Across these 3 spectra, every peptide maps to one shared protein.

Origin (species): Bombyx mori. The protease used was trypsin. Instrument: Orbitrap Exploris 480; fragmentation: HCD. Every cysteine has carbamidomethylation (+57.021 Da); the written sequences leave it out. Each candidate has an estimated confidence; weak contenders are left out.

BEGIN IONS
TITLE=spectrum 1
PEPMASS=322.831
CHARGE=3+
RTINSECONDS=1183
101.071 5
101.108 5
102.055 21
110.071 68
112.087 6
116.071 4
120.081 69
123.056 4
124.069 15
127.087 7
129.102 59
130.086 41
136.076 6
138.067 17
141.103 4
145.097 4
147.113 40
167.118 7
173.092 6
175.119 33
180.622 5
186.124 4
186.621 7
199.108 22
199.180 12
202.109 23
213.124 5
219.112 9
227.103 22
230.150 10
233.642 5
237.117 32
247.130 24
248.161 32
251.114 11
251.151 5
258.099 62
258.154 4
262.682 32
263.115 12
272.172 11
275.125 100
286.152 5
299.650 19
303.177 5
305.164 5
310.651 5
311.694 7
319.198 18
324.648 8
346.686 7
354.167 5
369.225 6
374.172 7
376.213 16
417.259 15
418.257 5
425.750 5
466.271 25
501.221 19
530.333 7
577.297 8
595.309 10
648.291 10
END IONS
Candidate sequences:
- HHPEFATK - 99%
Peaks accounted for:
* 147.11 = y1
* 248.16 = y2
* 319.20 = y3
* 466.27 = y4
* 595.31 = y5
* 199.11 = y5+++
* 346.69 = y6++
* 275.13 = b2
* 138.07 = b2++
* 501.22 = b4
* 251.11 = b4++
* 648.29 = b5
* 324.65 = b5++
* 129.10 = y1-H2O
* 130.09 = y1-NH3
* 230.15 = y2-H2O
* 116.07 = y2-NH3++
* 577.30 = y5-H2O
* 354.17 = b3-H2O
* 247.13 = a2
* 145.10 = AT-CO internal
* 173.09 = AT internal
* 219.11 = FA internal
* 227.10 = PE internal
* 374.17 = PEF internal
* 101.11 = immonium K
* 102.06 = immonium E
* 110.07 = immonium H
* 120.08 = immonium F

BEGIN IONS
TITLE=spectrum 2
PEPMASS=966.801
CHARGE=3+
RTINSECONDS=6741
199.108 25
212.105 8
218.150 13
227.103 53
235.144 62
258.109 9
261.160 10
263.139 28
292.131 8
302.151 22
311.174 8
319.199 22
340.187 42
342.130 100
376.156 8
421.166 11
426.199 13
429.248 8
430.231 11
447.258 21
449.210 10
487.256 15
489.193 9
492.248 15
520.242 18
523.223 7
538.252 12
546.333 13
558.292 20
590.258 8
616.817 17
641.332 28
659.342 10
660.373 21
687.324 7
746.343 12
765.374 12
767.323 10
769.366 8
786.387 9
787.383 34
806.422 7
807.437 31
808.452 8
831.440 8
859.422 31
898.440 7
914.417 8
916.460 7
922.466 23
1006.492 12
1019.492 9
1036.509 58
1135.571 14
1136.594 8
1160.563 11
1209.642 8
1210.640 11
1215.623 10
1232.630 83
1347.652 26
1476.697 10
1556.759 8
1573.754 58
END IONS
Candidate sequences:
- YVEGAPEIFATFPEDPVNDFNVQTAK - 99%
Peaks accounted for:
* 218.15 = y2
* 319.20 = y3
* 447.26 = y4
* 660.37 = y6
* 807.44 = y7
* 922.47 = y8
* 1036.51 = y9
* 1135.57 = y10
* 1232.63 = y11
* 616.82 = y11++
* 1347.65 = y12
* 1476.70 = y13
* 1573.75 = y14
* 787.38 = y14++
* 263.14 = b2
* 520.24 = b5
* 746.34 = b7
* 859.42 = b8
* 1006.49 = b9
* 429.25 = y4-H2O
* 430.23 = y4-NH3
* 1019.49 = y9-NH3
* 1160.56 = b11-H2O
* 235.14 = a2
* 492.25 = a5
* 199.11 = PE-CO internal
* 227.10 = PE internal
* 258.11 = EGA internal
* 261.16 = IF internal
* 311.17 = PVN internal
* 340.19 = PEI internal
* 342.13 = PED internal
* 426.20 = DPVN internal
* 487.26 = PEIF internal
* 538.25 = PEDPV internal
* 558.29 = PEIFA internal
* 659.34 = PEIFAT internal

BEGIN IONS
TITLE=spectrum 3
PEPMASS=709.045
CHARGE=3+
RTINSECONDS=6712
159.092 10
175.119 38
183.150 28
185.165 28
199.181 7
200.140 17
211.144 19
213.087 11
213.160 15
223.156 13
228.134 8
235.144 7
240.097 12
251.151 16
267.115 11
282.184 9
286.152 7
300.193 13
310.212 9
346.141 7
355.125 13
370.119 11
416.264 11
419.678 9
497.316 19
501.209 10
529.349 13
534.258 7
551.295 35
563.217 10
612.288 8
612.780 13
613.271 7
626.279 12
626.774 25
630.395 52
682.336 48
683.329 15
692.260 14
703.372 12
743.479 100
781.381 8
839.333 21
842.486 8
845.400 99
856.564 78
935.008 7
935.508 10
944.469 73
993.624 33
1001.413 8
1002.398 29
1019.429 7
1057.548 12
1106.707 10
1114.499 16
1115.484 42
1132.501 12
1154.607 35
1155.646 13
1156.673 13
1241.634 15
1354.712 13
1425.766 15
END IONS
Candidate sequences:
- QQDAHEFYLHLLTLLQR - 99%
Peaks accounted for:
* 175.12 = y1
* 416.26 = y3
* 529.35 = y4
* 630.40 = y5
* 743.48 = y6
* 856.56 = y7
* 993.62 = y8
* 497.32 = y8++
* 1106.71 = y9
* 935.01 = y15++
* 1019.43 = b8
* 1132.50 = b9
* 286.15 = y2-NH3
* 240.10 = b2-NH3
* 355.13 = b3-NH3
* 563.22 = b5-NH3
* 692.26 = b6-NH3
* 346.14 = b6-H2O++
* 839.33 = b7-NH3
* 419.68 = b7-H2O++
* 1001.41 = b8-H2O
* 1002.40 = b8-NH3
* 501.21 = b8-H2O++
* 1114.50 = b9-H2O
* 1115.48 = b9-NH3
* 626.28 = b10-H2O++
* 626.77 = b10-NH3++
* 703.37 = p-NH3+++
* 223.16 = LH-CO internal
* 251.15 = LH internal
* 935.51 = y15++ 13C

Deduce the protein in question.
Ubiquitin carboxyl-terminal hydrolase (A0A8R2AHL9).

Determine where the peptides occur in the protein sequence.
YVEGAPEIFATFPEDPVNDFNVQTAK (352-377), HHPEFATK (411-418), QQDAHEFYLHLLTLLQR (420-436).

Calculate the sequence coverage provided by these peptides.
Sequence coverage: 51/801 residues, 6%.